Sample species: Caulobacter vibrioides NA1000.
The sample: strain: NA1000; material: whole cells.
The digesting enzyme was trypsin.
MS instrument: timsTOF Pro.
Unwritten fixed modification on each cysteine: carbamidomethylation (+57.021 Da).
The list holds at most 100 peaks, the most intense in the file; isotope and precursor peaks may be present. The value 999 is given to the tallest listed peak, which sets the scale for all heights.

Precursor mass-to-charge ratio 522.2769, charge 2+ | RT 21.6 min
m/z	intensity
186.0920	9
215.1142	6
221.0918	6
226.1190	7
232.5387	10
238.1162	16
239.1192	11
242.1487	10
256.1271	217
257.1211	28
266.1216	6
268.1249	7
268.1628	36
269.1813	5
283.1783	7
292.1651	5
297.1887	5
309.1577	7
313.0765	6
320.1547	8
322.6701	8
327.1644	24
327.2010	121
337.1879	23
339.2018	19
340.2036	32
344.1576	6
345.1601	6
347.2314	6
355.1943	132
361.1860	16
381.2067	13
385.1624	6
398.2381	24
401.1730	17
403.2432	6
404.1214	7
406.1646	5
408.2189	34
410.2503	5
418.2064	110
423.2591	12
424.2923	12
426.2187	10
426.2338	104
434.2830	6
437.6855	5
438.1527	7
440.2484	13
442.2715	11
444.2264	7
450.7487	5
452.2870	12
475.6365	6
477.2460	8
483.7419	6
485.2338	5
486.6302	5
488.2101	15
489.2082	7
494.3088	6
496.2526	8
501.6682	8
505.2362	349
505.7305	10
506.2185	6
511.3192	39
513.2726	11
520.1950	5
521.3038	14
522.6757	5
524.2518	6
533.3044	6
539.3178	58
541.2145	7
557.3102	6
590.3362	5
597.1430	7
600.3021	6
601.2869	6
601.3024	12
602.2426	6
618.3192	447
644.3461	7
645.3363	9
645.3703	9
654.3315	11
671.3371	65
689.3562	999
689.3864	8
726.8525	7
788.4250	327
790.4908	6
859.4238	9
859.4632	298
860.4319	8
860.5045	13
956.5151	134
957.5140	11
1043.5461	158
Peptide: SPAVALSGGER
Probability correct: 0.99
Next best: none
Modifications: none
Molecular formula: C43H74N14O16
Monoisotopic mass: 1042.5407 Da
Explained intensity: 85%
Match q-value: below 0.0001
From protein: Lipopolysaccharide export system ATP-binding protein LptB (CCNA_03714, A0A0H3CCX7)
Species: Caulobacter vibrioides
Observed mass: 1042.539 Da
Stretches of unproven order: G9-R11
Fragment matches:
* 238.1162 = b3-H2O
* 242.1487 = int AVA
* 256.1271 = b3
* 268.1628 = int PAV
* 327.2010 = a4
* 337.1879 = b4-H2O
* 339.2018 = int PAVA
* 344.1576 = y3-NH3
* 355.1943 = b4
* 361.1860 = y3
* 398.2381 = a5
* 401.1730 = y4-NH3
* 408.2189 = b5-H2O
* 418.2064 = y4
* 426.2338 = b5
* 452.2870 = int PAVAL
* 488.2101 = y5-NH3
* 505.2362 = y5
* 511.3192 = a6
* 513.2726 = precursor-H2O²⁺
* 539.3178 = b6
* 601.2869 = y6-NH3
* 618.3192 = y6
* 689.3562 = y7
* 788.4250 = y8
* 859.4632 = y9
* 956.5151 = y10
* 957.5140 = y10 isotope
* 1043.5461 = precursor